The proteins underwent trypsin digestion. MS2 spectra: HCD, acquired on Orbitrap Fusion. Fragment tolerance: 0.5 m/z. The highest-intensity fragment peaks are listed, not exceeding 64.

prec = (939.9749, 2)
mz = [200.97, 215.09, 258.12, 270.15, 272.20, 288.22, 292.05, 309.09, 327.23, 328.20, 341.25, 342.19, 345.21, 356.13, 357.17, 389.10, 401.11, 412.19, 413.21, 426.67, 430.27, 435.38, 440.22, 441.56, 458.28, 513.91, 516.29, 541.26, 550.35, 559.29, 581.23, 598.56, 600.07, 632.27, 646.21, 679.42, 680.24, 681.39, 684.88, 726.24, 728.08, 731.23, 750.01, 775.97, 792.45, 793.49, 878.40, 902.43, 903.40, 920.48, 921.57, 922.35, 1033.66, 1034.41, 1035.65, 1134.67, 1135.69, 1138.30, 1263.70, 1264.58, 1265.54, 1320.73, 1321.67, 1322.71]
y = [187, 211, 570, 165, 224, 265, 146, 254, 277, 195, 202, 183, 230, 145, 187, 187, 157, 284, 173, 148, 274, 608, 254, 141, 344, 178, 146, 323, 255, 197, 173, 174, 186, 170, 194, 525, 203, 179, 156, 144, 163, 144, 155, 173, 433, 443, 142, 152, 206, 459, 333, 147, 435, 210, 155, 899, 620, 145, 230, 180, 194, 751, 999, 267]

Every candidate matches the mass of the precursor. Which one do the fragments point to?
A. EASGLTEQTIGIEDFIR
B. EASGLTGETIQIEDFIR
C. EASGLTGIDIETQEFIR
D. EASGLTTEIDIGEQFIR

B

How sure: 99%
Annotation: {"y9": 1134.67, "y11": 1320.73, "y9+i": 1135.69, "y3": 435.38, "y5": 679.42, "y7": 920.48, "y8": 1033.66, "y6": 792.45, "b5": 458.28, "y7+i": 921.57, "b6-H2O": 541.26, "b4-H2O": 327.23, "a5": 430.27, "b3 or y2": 288.22, "y4": 550.35, "b5-H2O": 440.22, "b4": 345.21, "y10": 1263.70, "y5+i": 680.24, "b6": 559.29, "y10+i": 1264.58, "b3-H2O": 270.15}